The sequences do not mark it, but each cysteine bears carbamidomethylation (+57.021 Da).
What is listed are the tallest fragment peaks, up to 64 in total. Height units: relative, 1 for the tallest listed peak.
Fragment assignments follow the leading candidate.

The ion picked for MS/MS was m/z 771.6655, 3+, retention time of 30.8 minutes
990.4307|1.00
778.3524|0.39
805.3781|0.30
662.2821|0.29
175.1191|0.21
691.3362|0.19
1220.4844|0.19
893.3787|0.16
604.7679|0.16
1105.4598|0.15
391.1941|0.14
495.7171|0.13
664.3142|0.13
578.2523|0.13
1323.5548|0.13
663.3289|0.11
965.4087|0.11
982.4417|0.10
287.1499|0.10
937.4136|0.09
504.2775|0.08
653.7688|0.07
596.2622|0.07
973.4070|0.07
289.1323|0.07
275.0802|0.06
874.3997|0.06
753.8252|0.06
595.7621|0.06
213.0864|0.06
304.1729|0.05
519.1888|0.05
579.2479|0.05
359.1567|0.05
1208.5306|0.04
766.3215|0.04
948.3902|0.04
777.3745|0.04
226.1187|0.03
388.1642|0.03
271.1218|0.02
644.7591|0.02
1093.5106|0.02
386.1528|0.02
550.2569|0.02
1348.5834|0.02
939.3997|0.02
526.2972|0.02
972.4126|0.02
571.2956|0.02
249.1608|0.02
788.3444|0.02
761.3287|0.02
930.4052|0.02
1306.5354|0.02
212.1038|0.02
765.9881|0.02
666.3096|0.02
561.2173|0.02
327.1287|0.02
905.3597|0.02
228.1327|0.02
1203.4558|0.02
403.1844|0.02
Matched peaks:
mz,ion
175.1191,y1 +R
391.1941,y3 +SE
504.2775,y4 +I
664.3142,y5 +C
778.3524,y6 +N
893.3787,y7 +D
990.4307,y8 +P
495.7171,y8++
1105.4598,y9 +D
1220.4844,y10 +D
1348.5834,y11 +K
578.2523,b4
691.3362,b5 +L
805.3781,b6 +N
965.4087,b7 +C
1093.5106,b8 +K
1208.5306,b9 +D
604.7679,b9++
1323.5548,b10 +D
662.2821,b10++
905.3597,b14++
761.3287,y6-NH3
972.4126,y8-H2O
973.4070,y8-NH3
1203.4558,y10-NH3
287.1499,b2-NH3
788.3444,b6-NH3
948.3902,b7-NH3
595.7621,b9-H2O++
1306.5354,b10-NH3
653.7688,b10-NH3++
550.2569,a4
937.4136,a7
765.9881,precursor-NH3+++
213.0864,internal DP
228.1327,internal NL
275.0802,internal CN
289.1323,internal CK
327.1287,internal PDN
359.1567,internal KDD
388.1642,internal CNL
519.1888,internal CKDD
596.2622,b9-H2O++ isotope
766.3215,precursor-NH3+++ isotope
Candidate peptides:
#1 FRCNLNCKDDPDNCISER 99%
PTMs: only the fixed ones; Calculated mass: 2311.9732 Da; Precursor mass error: +0.6 ppm; Protein match: Alpha-galactosidase (DPMN_107322, A0A9D4K6V2); Residues whose order the peaks leave open: F1-N4, S16-E17

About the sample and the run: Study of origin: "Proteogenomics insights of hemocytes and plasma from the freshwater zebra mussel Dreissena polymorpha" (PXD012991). Source species: Dreissena polymorpha. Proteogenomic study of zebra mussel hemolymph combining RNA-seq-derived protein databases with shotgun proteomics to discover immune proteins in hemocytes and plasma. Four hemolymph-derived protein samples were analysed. The protease here was trypsin. These spectra were measured on Q Exactive.